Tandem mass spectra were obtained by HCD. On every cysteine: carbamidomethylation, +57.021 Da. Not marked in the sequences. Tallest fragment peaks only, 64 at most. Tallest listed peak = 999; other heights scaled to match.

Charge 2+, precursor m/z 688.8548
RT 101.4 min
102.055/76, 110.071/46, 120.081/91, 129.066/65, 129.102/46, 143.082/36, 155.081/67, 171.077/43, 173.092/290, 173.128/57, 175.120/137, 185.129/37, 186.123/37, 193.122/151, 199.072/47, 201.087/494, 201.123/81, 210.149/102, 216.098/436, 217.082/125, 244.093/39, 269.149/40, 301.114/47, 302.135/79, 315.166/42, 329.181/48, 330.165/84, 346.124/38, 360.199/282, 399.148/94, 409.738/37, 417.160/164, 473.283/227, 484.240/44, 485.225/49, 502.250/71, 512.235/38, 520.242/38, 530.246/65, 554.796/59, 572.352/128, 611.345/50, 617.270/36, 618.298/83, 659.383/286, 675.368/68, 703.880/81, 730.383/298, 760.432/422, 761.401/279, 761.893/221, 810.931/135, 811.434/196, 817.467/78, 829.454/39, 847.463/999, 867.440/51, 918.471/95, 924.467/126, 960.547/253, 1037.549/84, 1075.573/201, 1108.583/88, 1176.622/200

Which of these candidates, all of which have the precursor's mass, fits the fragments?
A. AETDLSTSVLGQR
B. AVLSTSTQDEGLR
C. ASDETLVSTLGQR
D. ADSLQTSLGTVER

A - AETDLSTSVLGQR. In terms of matched b and y ions, the counts are 14 for A, 1 for B, 5 for C and 2 for D.

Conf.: 0.99
Annotation:
* 102.055 = imm(E)
* 173.092 = a2
* 173.128 = int LS-CO
* 175.120 = y1
* 199.072 = int TD-H2O
* 201.087 = b2
* 201.123 = int LS
* 217.082 = int TD
* 302.135 = b3
* 330.165 = int TDL
* 346.124 = int ETD
* 360.199 = y3
* 399.148 = b4-H2O
* 417.160 = b4
* 473.283 = y4
* 502.250 = a5
* 512.235 = b5-H2O
* 530.246 = b5
* 572.352 = y5
* 659.383 = y6
* 760.432 = y7
* 829.454 = y8-H2O
* 847.463 = y8
* 960.547 = y9
* 1075.573 = y10
* 1176.622 = y11